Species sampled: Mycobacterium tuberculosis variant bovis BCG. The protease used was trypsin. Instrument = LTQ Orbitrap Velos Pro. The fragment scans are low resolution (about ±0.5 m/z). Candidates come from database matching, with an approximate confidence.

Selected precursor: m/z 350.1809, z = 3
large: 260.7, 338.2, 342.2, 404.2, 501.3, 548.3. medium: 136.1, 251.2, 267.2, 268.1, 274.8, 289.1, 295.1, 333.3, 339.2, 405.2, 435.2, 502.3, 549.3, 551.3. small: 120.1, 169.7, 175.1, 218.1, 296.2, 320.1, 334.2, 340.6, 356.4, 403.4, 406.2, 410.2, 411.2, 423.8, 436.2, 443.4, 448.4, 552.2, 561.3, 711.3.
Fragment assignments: 175.1 y1 | 338.2 y2 | 169.7 y2^2 | 501.3 y3 | 251.2 y3^2 | 443.4 y6^2 | 435.2 b3 | 218.1 b3^2 | 548.3 b4 | 274.8 b4^2 | 711.3 b5 | 136.1 Y immonium | 436.2 b3+i | 502.3 y3+i | 549.3 b4+i
Matches:
1. YRDLYYR - 99%
Modifications: none
Elemental formula: C49H69N13O13
Mass error: +6.8 ppm
Explained intensity: 47%
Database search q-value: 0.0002